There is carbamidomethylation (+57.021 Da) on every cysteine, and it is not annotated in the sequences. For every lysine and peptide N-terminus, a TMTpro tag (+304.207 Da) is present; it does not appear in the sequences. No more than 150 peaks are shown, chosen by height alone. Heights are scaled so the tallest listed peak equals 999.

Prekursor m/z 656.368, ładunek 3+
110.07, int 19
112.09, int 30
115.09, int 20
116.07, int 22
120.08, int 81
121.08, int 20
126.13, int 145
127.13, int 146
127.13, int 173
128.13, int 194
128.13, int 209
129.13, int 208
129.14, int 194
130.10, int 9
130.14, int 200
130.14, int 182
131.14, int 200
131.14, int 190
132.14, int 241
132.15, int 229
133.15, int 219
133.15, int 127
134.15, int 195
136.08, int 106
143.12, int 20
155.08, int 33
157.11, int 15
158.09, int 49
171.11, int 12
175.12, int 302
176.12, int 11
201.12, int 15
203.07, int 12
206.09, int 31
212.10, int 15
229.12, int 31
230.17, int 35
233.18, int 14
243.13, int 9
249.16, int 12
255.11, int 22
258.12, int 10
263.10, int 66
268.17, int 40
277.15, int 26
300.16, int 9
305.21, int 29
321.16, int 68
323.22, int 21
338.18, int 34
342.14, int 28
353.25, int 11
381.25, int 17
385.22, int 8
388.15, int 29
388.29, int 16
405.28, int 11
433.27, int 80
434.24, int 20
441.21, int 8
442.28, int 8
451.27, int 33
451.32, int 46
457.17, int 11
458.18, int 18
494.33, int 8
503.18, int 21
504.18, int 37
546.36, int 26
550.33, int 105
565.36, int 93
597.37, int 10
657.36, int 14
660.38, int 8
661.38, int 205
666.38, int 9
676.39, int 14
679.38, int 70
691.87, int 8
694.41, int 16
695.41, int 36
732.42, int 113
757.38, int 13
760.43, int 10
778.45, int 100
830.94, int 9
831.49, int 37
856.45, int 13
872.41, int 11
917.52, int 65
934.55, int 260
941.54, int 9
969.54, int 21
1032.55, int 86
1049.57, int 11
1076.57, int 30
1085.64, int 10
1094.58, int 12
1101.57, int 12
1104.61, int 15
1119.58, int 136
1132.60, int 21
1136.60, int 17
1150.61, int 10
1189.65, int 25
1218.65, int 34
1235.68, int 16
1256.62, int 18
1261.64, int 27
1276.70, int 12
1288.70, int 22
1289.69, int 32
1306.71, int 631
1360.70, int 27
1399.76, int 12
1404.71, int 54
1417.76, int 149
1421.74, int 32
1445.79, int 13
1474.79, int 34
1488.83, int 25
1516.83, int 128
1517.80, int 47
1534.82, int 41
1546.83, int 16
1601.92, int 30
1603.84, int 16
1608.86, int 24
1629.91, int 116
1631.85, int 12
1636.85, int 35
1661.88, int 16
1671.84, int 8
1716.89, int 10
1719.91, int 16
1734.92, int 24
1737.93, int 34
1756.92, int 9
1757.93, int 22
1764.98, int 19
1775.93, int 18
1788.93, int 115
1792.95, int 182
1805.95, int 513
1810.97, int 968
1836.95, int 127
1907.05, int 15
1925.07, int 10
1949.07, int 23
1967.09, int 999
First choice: QLDAVSDRVEVLYR (confidence 0.99)
Calculated mass: 1966.0808 Da | Share of listed intensity explained: 68% | Bond coverage: 13 of 13 | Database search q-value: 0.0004 | Taxon: Python bivittatus | Measured neutral mass: 1966.082 Da
Fragment ions: 1967.09: precursor | 1306.71: y11 | 175.12: y1 | 934.55: y7 | 132.14: reporter | 132.15: reporter | 133.15: reporter | 128.13: reporter | 129.13: reporter | 661.38: b3 | 130.14: reporter | 131.14: reporter | 134.15: reporter | 128.13: reporter | 129.14: reporter | 131.14: reporter | 130.14: reporter | 127.13: reporter | 1417.76: b10 | 127.13: reporter | 126.13: reporter | 1119.58: y9-NH3 | 1516.83: b11 | 133.15: reporter | 1629.91: b12 | 732.42: b4 | 136.08: imm Y | 550.33: y4 | 778.45: y6 | 1032.55: y8-NH3 | 433.27: b1 | 679.38: y5 | 321.16: y2-NH3 | 917.52: y7-NH3 | 1404.71: y12-NH3 | 158.09: y1-NH3 | 1517.80: y13-NH3 | 1534.82: y13 | 831.49: b5 | 1218.65: y10-NH3 | 338.18: y2 | 451.27: y3 | 1421.74: y12 | 1289.69: y11-NH3 | 229.12: internal LD | 112.09: imm R-NH3 | 1601.92: a12 | 305.21: cleaved tag | 546.36: b2 | 1488.83: a11 | 1189.65: b8 | 434.24: y3-NH3 | 143.12: internal AV-CO | 1136.60: y9 | 1235.68: y10 | 157.11: y1-H2O | 201.12: internal LD-CO | 171.11: internal AV | 203.07: internal SD | 1399.76: b10-H2O | 176.12: y1 iso1 | 405.28: a1 | 1049.57: y8 | 760.43: y6-H2O | 300.16: internal LDA | 385.22: internal RVE

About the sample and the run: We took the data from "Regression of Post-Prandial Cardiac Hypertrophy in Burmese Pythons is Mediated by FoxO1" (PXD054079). This one is from Python bivittatus. Conditions of this sample: material: heart ventricle tissue; mixed: pooled feeding timepoints (TMT multiplex). Cleavage enzyme: trypsin. Instrument = Q Exactive HF-X. Charge deconvolution was applied to those fragments whose charge was readable.